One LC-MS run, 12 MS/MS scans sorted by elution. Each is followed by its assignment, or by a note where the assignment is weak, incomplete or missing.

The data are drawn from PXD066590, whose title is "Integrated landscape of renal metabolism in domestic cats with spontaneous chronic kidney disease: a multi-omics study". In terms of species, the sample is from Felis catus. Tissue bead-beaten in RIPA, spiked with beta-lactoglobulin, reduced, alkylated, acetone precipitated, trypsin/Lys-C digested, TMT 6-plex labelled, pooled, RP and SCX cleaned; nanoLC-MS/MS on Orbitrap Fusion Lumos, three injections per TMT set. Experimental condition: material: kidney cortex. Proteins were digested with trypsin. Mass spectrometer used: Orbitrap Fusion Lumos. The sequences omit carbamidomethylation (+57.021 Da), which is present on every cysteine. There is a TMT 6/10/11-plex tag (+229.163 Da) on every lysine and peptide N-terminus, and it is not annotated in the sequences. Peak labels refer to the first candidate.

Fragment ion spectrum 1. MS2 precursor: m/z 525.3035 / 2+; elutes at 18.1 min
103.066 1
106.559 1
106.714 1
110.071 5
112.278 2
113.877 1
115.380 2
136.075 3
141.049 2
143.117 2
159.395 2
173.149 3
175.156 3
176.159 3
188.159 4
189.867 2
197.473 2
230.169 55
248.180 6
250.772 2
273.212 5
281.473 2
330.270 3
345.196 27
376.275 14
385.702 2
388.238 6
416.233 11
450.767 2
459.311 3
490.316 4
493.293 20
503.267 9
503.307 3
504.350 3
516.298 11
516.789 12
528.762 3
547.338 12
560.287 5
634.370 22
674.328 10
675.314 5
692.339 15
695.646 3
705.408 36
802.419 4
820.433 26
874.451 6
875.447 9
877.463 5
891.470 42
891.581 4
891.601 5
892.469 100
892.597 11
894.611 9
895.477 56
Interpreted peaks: none made
Plausible peptides: unassigned

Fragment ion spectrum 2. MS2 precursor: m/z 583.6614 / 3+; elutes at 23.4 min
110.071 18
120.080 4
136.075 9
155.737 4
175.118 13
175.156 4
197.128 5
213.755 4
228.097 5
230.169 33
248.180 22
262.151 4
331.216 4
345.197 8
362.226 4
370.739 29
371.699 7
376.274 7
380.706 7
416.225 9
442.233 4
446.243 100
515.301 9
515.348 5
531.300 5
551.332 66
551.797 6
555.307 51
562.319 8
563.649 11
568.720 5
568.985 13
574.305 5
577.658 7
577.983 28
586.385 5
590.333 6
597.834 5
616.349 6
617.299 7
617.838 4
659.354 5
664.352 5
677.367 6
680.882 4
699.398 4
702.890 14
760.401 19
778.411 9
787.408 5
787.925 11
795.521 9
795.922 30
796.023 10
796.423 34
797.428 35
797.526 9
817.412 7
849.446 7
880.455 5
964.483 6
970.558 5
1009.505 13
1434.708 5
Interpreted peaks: none made
Plausible peptides: none found

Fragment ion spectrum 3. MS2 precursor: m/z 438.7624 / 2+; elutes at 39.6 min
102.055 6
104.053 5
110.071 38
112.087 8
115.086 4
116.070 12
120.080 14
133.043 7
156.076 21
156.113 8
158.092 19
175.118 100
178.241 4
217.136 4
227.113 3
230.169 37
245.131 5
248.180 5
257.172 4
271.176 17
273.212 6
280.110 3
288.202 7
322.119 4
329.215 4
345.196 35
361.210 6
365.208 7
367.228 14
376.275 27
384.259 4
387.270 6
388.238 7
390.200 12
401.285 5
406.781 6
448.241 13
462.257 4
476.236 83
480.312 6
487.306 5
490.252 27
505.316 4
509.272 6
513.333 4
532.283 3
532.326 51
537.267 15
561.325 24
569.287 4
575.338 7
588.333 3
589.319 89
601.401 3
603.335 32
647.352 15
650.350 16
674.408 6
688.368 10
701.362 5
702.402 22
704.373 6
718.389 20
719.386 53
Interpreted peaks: none made
Plausible peptides: no reliable match

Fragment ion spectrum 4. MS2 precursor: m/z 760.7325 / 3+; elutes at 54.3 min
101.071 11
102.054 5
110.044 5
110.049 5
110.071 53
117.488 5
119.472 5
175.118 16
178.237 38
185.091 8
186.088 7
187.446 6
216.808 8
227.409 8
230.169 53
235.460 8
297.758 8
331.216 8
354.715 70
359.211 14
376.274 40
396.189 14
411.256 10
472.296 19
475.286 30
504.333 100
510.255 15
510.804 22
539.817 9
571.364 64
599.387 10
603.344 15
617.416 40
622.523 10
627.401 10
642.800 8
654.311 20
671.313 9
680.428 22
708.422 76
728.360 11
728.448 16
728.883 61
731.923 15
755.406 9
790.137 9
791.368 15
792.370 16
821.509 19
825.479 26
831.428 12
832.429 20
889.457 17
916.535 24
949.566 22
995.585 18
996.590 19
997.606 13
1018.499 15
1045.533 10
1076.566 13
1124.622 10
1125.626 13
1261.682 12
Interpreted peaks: none made
Plausible peptides: no peptide assigned
A peptide near this m/z would explain some peaks: EIVHLQAGQCGNQIGAK, charge 3, m/z 761.09; its peaks: 376.274 (y1), 472.296 (b2), 504.333 (y3), 571.364 (b3), 617.416 (y4), 708.422 (b4), 821.509 (b5), 916.535 (y7), 949.566 (b6), 1076.566 (y8)

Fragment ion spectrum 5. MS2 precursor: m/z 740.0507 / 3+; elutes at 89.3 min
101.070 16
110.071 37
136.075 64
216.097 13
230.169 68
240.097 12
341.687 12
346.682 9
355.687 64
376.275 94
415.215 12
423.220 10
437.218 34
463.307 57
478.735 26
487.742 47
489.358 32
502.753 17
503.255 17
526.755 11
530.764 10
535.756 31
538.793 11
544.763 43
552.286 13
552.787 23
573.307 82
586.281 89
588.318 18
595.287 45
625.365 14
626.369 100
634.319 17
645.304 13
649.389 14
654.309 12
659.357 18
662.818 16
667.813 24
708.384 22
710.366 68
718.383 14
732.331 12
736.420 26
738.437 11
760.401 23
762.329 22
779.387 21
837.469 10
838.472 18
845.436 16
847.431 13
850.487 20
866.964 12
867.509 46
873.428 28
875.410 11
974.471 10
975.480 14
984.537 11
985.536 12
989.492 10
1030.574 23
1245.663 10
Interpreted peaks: none made
Plausible peptides: unidentified
A peptide near this m/z would explain some peaks: VGSDATSQQEFTSCLK, charge 3, m/z 739.38; its peaks: 376.275 (y1), 489.358 (y2), 588.318 (b4), 649.389 (y3), 659.357 (b5), 736.420 (y4), 760.401 (b6), 837.469 (y5), 847.431 (b7), 984.537 (y6)

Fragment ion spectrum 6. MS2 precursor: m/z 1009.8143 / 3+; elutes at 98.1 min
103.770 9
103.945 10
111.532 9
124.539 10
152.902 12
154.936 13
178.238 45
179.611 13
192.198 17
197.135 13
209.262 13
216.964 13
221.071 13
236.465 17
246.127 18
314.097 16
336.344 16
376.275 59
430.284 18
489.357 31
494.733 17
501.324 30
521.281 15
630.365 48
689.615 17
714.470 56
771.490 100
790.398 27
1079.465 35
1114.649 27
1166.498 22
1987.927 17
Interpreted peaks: none made
Plausible peptides: no reliable match
A peptide near this m/z would explain some peaks: SLAECCESEDSAACINTQGPQLK, charge 3, m/z 1009.48; its peaks: 376.275 (y1), 430.284 (b2), 489.357 (y2), 501.324 (b3), 630.365 (b4), 714.470 (y4), 771.490 (y5), 790.398 (b5), 1079.465 (b7), 1114.649 (y8), 1166.498 (b8)

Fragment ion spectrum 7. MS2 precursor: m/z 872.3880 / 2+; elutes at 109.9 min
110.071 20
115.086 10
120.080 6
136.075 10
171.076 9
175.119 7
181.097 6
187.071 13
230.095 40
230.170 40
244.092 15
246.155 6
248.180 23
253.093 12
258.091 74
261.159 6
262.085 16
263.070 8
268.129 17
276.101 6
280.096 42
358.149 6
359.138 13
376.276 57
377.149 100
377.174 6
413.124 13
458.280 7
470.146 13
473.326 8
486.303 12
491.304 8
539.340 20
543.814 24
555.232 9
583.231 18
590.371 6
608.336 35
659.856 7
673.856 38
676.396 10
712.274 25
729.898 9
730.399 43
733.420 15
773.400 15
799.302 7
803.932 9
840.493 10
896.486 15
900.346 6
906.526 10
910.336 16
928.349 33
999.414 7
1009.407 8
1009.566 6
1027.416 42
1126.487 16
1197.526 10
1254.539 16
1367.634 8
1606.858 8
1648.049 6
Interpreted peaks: none made
Plausible peptides: not identified

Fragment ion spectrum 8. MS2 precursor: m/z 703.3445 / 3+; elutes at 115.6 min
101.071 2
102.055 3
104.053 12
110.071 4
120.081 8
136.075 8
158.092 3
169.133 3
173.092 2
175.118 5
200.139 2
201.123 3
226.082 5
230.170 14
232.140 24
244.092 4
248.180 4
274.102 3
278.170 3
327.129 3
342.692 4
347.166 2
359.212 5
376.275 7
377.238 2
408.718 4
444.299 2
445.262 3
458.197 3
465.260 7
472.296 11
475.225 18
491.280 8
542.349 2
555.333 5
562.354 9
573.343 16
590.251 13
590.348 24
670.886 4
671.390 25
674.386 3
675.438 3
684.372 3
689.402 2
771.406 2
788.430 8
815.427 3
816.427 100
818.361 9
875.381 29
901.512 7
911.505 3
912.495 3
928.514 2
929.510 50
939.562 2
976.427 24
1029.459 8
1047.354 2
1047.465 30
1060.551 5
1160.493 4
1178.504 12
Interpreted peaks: none made
Plausible peptides: unidentified

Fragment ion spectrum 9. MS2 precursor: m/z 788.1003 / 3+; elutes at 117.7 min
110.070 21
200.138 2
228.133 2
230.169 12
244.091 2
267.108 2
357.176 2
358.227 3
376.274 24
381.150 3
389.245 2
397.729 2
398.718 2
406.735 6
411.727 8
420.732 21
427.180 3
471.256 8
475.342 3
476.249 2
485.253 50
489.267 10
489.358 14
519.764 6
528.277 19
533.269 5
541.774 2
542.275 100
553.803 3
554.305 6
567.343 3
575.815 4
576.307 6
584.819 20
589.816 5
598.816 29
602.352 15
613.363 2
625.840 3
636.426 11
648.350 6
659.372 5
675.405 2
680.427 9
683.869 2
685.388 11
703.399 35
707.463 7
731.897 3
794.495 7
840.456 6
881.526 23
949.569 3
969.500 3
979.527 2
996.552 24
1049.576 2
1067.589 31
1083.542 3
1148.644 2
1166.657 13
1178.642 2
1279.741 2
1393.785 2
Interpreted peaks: none made
Plausible peptides: no confident match

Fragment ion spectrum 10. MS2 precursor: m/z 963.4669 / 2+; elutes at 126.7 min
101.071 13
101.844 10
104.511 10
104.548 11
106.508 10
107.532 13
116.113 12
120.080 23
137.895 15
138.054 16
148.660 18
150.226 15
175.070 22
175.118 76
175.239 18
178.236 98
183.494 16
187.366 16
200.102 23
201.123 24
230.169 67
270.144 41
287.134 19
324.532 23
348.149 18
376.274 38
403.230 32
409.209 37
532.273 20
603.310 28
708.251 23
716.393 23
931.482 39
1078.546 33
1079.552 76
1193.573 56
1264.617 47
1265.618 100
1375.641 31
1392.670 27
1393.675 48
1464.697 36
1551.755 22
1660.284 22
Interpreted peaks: none made
Plausible peptides: no peptide assigned

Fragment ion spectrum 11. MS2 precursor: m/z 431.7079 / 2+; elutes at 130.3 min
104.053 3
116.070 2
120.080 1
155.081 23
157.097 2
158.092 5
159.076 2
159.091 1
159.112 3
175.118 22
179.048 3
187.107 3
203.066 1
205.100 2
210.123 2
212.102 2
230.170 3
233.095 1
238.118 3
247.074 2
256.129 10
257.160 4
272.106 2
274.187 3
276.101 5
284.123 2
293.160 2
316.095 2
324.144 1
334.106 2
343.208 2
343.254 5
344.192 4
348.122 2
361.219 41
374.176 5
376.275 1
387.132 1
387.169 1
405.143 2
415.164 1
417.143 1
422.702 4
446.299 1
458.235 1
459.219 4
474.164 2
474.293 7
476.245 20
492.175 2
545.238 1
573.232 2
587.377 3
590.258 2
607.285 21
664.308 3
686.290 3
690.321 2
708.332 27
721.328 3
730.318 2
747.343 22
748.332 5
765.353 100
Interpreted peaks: none made
Plausible peptides: unknown

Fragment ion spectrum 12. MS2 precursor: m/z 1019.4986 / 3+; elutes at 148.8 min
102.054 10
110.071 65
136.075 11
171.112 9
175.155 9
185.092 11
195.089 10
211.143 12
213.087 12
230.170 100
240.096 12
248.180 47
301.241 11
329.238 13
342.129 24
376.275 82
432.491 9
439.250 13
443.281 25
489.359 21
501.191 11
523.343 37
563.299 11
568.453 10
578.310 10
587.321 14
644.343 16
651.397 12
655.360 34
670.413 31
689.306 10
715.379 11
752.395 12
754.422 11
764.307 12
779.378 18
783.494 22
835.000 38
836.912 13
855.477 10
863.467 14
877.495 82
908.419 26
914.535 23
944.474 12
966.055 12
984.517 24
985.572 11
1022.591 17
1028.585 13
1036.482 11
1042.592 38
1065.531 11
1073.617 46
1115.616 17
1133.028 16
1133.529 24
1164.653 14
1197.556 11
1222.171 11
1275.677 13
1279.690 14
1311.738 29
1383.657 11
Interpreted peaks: none made
Plausible peptides: no reliable match